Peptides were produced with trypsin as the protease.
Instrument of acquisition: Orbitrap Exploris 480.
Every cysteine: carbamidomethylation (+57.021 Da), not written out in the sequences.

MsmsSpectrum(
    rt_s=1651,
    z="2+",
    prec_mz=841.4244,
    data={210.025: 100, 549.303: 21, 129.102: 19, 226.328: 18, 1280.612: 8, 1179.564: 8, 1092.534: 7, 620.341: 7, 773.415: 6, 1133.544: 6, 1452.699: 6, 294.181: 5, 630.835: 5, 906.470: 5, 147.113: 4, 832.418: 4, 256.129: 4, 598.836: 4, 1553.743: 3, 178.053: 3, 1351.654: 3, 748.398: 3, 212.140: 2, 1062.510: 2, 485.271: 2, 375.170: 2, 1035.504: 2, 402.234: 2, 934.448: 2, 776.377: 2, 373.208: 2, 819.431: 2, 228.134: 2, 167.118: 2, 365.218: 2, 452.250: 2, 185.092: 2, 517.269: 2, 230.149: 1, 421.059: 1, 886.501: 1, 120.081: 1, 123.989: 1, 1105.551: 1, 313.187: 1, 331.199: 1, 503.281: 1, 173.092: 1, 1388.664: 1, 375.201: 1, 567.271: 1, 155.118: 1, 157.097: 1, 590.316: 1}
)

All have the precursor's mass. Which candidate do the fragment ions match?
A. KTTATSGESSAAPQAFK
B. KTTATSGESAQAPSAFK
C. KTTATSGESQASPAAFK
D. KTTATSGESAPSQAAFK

B

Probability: 99%
Fragment matches:
147.113	y1 +K
294.181	y2 +F
365.218	y3 +A
452.250	y4 +S
549.303	y5 +P
620.341	y6 +A
748.398	y7 +Q
819.431	y8 +A
906.470	y9 +S
1035.504	y10 +E
1092.534	y11 +G
1179.564	y12 +S
1280.612	y13 +T
1351.654	y14 +A
1452.699	y15 +T
1553.743	y16 +T
230.149	b2 +KT
331.199	b3 +T
402.234	b4 +A
503.281	b5 +T
590.316	b6 +S
776.377	b8 +GE
934.448	b10 +SA
1062.510	b11 +Q
1133.544	b12 +A
567.271	b12²⁺
1388.664	b15 +PSA
129.102	y1-H2O
212.140	b2-H2O
313.187	b3-H2O
485.271	b5-H2O
1105.551	a12
832.418	precursor-H2O²⁺
256.129	APS internal
120.081	imm(F)